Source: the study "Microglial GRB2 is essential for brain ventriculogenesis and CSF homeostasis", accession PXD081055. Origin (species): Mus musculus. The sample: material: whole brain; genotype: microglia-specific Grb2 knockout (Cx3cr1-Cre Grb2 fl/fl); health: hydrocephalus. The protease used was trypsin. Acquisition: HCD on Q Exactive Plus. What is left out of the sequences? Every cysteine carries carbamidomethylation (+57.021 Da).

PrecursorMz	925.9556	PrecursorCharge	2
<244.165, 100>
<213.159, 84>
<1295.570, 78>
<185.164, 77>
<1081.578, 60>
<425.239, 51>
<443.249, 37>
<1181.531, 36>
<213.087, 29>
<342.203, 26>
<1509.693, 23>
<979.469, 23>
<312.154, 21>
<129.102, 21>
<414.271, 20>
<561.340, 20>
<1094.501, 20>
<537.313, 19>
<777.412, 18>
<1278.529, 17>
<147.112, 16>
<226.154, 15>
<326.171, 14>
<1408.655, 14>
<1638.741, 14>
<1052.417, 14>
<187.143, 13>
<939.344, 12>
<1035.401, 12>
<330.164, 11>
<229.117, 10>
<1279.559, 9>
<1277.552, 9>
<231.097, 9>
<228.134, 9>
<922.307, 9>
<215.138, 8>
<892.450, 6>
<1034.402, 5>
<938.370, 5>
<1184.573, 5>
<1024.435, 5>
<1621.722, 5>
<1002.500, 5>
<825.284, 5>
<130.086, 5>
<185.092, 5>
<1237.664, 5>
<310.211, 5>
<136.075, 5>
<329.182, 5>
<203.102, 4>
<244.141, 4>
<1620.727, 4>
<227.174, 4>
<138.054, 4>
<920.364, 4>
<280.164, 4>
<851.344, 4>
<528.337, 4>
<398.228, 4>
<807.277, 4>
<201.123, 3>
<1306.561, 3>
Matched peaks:
129.102 y1-H2O
130.086 y1-NH3
147.112 y1
185.164 a2
187.143 TI-CO internal
201.123 VE-CO internal
203.102 ET-CO internal
213.087 ET-H2O internal
213.159 b2
215.138 TI internal
226.154 y2-H2O
228.134 IN internal
229.117 VE internal
231.097 ET internal
244.165 y2
312.154 VET-H2O internal
329.182 TIN internal
330.164 VET internal
342.203 b3
414.271 y4
425.239 b4-H2O
443.249 b4
561.340 y5
777.412 y7
979.469 y9
1094.501 y10
1181.531 y11
1277.552 y12-H2O
1295.570 y12
1408.655 y13
1509.693 y14
1620.727 y15-H2O
1621.722 y15-NH3
1638.741 y15
Best match: IVETINSDSDSEFGIPK (secure)
Modified residues: none | Molecular formula: C80H127N19O31 | Matched intensity: 76% | Bond coverage: 12 of 16 | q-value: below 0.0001 | From protein: DNA topoisomerase 2-beta (Top2b, Q64511) | Position in protein: 1503-1519 | Protein's organism: Mus musculus | Residues whose order the peaks leave open: I1-V2, S9-D10, S11-E12, G14-I15